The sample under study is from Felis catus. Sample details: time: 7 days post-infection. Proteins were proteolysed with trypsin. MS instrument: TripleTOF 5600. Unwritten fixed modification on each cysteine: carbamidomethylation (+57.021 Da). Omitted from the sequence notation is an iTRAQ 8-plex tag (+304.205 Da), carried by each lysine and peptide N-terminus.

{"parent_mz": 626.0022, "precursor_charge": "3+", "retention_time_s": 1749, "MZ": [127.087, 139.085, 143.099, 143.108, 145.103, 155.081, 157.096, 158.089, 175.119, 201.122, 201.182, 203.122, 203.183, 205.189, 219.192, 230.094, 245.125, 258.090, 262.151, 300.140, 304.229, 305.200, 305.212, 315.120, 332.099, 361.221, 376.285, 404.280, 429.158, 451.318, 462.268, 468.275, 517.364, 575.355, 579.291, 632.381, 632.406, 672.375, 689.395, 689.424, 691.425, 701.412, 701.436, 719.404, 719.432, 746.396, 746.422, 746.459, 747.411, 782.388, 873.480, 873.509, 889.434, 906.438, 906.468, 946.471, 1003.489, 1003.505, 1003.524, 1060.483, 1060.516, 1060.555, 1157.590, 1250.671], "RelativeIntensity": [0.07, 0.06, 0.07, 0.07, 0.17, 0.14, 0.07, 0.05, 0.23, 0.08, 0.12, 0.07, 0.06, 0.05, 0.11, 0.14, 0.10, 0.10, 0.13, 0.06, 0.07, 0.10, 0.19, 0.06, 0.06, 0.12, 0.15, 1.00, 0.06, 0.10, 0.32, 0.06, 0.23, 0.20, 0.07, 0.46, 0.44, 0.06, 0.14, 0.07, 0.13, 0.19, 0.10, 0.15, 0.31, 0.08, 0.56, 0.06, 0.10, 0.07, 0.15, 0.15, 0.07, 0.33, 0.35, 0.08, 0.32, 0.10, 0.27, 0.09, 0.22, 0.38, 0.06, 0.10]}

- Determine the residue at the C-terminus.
  Residue: arginine (R).

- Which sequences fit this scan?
  VLDSPGPCGNLTVSR
Certainty: secure, 99%

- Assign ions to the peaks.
  175.119: y1
262.151: y2
361.221: y3
462.268: y4
575.355: y5
689.395: y6
746.422: y7
906.438: y8
1003.505: y9
1060.516: y10
1157.590: y11
579.291: y11(2+)
404.280: b1
517.364: b2
632.381: b3
719.432: b4
873.509: b6
245.125: y2-NH3
672.375: y6-NH3
889.434: y8-NH3
701.412: b4-H2O
376.285: a1
127.087: internal PG-CO
155.081: internal PG
201.122: internal TV
230.094: internal PC-CO
258.090: internal PC
429.158: internal PCGN
305.212: cleaved tag